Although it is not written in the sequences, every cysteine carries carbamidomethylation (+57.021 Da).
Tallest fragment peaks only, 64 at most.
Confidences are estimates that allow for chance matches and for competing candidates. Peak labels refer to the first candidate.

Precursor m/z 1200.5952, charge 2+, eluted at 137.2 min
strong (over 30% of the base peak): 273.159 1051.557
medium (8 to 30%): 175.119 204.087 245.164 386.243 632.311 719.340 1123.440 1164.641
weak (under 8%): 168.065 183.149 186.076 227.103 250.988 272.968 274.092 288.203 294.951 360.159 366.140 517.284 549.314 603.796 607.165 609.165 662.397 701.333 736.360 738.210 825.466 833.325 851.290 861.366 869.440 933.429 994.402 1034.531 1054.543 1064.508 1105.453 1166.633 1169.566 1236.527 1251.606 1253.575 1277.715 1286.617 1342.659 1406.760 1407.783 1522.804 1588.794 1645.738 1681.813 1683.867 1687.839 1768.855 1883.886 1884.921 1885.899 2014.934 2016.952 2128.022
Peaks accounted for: 175.119 [y1 +R]; 288.203 [y2 +I]; 549.314 [y4 +NF]; 662.397 [y5 +L]; 825.466 [y6 +Y]; 1051.557 [y8 +PE]; 1164.641 [y9 +I]; 1277.715 [y10 +L]; 1406.760 [y11 +E]; 1681.813 [y13 +CD]; 1768.855 [y14 +S]; 1883.886 [y15 +D]; 2014.934 [y16 +M]; 2128.022 [y17 +I]; 1064.508 [y17^2]; 273.159 [b2 +[+26.0157]-VF]; 386.243 [b3 +I]; 517.284 [b4 +M]; 632.311 [b5 +D]; 719.340 [b6 +S]; 994.402 [b8 +CD]; 1123.440 [b9 +E]; 1236.527 [b10 +L]; 1034.531 [y8-NH3]; 701.333 [b6-H2O]; 861.366 [b7-H2O]; 245.164 [a2]; 227.103 [int PE]; 360.159 [int IMD]
First choice: [+26.0157]-VFIMDSCDELIPEYLNFIR
Chance of being right: 0.85
Other possibilities: none close
PTMs: an acetaldehyde adduct on the N-terminus
Monoisotopic mass: 2399.1541 Da
Error: +9.0 ppm
Matched intensity: 78%
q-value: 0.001
Species: Homo sapiens
Order not fixed by the main ion series: V1-F2, C7-D8, P12-E13, N16-F17

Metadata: This sample is of Homo sapiens origin. Protein digestion was performed with trypsin. Precursors were fragmented using HCD; instrument: Q Exactive Plus.